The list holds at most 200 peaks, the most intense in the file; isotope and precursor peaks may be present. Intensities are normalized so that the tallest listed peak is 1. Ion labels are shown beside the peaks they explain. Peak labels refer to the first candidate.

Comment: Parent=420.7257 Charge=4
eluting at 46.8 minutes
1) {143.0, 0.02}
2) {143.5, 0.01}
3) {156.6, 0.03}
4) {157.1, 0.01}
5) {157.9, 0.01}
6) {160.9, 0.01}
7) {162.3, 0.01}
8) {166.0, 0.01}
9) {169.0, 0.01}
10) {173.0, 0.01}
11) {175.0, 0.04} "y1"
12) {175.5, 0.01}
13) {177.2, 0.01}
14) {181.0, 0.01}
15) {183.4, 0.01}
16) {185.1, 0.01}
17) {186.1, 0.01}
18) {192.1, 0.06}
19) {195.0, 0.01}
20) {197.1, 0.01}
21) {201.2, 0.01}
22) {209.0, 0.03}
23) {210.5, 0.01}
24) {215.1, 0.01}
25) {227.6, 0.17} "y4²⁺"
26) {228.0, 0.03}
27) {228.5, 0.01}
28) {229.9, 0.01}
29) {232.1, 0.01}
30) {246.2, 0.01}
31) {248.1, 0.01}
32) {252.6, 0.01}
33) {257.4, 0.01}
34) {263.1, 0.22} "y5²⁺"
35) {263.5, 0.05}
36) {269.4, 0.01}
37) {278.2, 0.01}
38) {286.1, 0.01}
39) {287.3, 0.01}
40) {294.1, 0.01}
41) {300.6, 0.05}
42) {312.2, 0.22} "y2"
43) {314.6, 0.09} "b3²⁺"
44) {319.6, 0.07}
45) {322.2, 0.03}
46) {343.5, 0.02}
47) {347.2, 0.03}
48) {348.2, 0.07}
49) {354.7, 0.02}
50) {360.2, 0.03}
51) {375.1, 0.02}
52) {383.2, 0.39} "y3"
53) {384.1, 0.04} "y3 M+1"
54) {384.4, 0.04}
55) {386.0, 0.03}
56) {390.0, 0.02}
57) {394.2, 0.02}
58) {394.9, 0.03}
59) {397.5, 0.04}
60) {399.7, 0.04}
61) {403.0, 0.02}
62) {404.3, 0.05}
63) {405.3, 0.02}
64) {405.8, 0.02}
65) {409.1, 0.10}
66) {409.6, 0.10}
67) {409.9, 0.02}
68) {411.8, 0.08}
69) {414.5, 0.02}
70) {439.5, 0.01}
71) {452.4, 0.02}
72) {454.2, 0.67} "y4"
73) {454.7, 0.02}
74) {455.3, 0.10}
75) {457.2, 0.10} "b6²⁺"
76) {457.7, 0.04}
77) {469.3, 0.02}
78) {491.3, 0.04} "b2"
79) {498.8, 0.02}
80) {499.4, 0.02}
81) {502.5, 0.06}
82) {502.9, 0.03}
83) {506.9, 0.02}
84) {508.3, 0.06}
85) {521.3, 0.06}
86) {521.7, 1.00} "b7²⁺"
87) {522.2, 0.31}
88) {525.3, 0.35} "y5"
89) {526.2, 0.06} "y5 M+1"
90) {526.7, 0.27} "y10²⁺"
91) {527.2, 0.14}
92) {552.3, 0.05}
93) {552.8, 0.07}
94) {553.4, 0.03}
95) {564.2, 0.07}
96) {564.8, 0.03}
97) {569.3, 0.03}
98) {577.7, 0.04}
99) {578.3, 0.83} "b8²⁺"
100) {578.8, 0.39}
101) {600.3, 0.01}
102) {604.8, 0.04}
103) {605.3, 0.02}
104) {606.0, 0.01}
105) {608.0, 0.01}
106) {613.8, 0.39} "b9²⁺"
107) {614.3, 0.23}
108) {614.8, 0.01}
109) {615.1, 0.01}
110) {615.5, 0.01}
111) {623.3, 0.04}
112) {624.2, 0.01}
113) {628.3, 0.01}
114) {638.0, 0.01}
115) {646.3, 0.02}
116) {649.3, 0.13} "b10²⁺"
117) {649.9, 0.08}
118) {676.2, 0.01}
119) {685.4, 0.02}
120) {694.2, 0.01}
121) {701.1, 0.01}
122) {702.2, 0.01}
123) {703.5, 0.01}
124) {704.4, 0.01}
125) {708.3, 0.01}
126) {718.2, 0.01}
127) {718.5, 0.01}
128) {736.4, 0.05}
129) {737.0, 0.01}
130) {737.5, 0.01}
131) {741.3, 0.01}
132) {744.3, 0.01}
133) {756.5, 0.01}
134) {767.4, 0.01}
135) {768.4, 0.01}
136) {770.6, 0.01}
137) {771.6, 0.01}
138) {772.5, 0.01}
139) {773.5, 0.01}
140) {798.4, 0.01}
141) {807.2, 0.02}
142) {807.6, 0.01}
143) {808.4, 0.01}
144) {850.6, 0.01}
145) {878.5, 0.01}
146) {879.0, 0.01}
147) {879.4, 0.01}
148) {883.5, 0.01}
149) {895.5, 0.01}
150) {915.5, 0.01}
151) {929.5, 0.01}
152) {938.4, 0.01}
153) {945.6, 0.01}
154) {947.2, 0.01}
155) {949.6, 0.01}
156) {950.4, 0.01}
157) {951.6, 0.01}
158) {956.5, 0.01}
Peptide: [TMTpro]-DAHGIDELAAAHR
Confidence: 0.99
PTMs: a TMTpro tag on the N-terminus | Elemental formula: C65[13C]7H115N21[15N]2O23 | Calculated mass: 1678.8712 Da | Precursor error: +1.5 ppm | Intensity explained: 57% | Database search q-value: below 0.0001 | Protein match: 2,3-dihydro-2,3-dihydroxybenzoate dehydrogenase (KY5_3428, A0A291QA94) | Protein positions: 47-59 | Observed mass: 1678.874 Da

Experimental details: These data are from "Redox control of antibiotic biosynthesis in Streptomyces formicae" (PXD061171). The sample comes from Streptomyces formicae. The sample: material: whole-cell biomass; medium: SFM agar; time: 5 days growth. The digestion used trypsin. The instrument in this experiment was Orbitrap Eclipse; ions were fragmented by CID. Fragment masses are of low resolution, good to about 0.5 m/z.